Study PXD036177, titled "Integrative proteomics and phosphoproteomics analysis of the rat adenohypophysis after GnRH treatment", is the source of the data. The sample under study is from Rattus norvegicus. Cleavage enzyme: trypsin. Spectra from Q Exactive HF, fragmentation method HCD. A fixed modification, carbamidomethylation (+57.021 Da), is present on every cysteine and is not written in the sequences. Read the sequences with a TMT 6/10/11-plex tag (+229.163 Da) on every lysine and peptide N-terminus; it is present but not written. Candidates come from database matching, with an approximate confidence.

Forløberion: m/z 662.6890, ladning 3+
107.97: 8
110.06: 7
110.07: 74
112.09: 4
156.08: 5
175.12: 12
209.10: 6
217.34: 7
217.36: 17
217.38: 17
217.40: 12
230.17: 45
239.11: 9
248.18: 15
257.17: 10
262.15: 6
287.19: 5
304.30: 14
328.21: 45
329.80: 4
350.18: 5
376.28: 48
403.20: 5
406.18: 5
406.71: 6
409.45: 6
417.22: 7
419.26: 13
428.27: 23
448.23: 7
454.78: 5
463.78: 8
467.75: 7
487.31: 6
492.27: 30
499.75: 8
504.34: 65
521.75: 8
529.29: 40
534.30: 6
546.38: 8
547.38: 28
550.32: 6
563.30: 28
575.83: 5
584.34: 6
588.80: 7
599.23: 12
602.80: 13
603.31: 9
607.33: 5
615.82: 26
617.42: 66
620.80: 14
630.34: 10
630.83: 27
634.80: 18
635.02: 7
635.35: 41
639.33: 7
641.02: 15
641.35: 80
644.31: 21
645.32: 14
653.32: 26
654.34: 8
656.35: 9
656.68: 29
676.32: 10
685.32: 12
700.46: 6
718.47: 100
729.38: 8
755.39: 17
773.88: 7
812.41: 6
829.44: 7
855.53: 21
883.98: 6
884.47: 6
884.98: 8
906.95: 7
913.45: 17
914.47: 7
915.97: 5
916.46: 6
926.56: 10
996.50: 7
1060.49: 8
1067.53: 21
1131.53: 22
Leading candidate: GNQPEGTM(+15.99)AHTIQK (99%)
Mods: oxidation on M8 | Formula: C78[13C]8H142N22[15N]2O27S | Backbone bonds with an ion: 11 of 13 | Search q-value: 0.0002 | Observed mass: 1985.045 Da
Peak labels:
m/z 110.07: Imm-H
m/z 209.10: internal-AH
m/z 230.17: whole tag
m/z 239.11: internal-HT
m/z 287.19: b1+
m/z 376.28: y1+
m/z 419.26: y5-H2O++
m/z 428.27: y5++
m/z 454.78: y6-H2O++
m/z 463.78: y6++
m/z 487.31: y2-NH3+
m/z 504.34: y2+
m/z 529.29: b3+
m/z 607.33: y9-H2O++
m/z 617.42: y3+
m/z 634.80: b10++
m/z 641.35: precursor-CH4SO+++
m/z 656.68: precursor-H2O+++
m/z 676.32: b11-H2O++
m/z 685.32: b11++
m/z 700.46: y4-H2O+
m/z 718.47: y4+
m/z 729.38: y11++
m/z 755.39: b5+
m/z 812.41: b6+
m/z 855.53: y5+
m/z 913.45: b7+
m/z 926.56: y6+
m/z 996.50: b8-CH4SO+
m/z 1060.49: b8+
m/z 1067.53: b9-CH4SO+
m/z 1131.53: b9+